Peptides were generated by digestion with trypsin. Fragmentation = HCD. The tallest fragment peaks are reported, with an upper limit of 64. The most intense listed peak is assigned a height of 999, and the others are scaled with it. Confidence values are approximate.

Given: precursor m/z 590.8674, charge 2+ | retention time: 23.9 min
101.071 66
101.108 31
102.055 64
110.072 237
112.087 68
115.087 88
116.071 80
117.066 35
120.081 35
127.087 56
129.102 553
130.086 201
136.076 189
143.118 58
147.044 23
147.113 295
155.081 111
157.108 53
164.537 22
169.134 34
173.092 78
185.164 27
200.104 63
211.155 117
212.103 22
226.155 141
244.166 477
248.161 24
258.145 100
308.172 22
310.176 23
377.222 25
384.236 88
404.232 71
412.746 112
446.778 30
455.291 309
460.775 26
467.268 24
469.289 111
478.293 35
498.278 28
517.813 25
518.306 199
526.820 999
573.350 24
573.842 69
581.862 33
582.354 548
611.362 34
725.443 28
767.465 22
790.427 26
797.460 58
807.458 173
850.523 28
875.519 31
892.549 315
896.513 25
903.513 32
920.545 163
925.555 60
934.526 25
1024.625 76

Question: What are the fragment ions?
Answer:
- 101.071: immonium Q
- 101.108: immonium K
- 112.087: immonium R-17
- 129.102: y1-18
- 130.086: y1-17
- 147.113: y1
- 226.155: y2-18
- 244.166: y2
- 384.236: b6^2
- 404.232: b7-17^2
- 412.746: b7^2
- 460.775: b8-17^2
- 469.289: b8^2
- 498.278: b4
- 517.813: b9^2
- 581.862: p-18^2
- 582.354: p-17^2
- 611.362: b5
- 767.465: b6
- 807.458: b7-17
- 920.545: b8-17
- 925.555: y8
- 1024.625: y9

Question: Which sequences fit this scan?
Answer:
1. RVNQLRGIPK (prob. 0.99)

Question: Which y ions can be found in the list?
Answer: y1, y2, y8 and y9.

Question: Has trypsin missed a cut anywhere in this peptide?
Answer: 2, located after R1 and R6.